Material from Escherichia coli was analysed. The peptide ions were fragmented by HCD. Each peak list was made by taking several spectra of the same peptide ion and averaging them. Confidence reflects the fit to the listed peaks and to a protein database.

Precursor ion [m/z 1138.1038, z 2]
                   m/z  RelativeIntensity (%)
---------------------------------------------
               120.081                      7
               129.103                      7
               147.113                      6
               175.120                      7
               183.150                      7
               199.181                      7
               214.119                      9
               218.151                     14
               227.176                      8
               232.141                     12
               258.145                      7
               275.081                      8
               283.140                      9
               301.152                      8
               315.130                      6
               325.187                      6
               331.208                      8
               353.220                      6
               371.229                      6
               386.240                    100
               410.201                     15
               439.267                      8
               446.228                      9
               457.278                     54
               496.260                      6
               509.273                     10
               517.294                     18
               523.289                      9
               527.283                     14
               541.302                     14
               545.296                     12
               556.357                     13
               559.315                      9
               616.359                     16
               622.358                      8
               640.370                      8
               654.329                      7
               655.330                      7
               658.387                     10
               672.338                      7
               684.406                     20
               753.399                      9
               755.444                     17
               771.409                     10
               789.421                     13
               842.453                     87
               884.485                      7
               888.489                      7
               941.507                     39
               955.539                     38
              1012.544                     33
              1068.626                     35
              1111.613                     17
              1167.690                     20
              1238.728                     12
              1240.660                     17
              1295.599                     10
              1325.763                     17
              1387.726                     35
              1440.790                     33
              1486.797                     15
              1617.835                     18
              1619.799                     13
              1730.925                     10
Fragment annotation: 147.11 y1, 218.15 y2, 386.24 y4, 457.28 y5, 684.41 y8, 755.44 y9, 884.49 y10, 941.51 y11, 1012.54 y12, 1111.61 y13, 1240.66 y14, 1387.73 y15, 1486.80 y16, 1617.84 y17, 1730.93 y18, 545.30 b6, 789.42 b8, 888.49 b9, 129.10 y1-H2O, 527.28 b6-H2O, 640.37 b7-H2O, 771.41 b8-H2O, 517.29 a6, 199.18 int LI-CO, 227.18 int LI, 258.15 int GSL, 315.13 int GEAG, 371.23 int GSLI, 120.08 imm. F
Rank 1: VSTGSLIMVFEVAGEAGAVAPAAK
Confidence in the match: 0.99
Runners-up: n/a
Molecular formula: C101H167N25O32S; Monoisotopic mass: 2274.1930 Da; Intensity explained: 52%; Backbone bonds with an ion: 15 of 23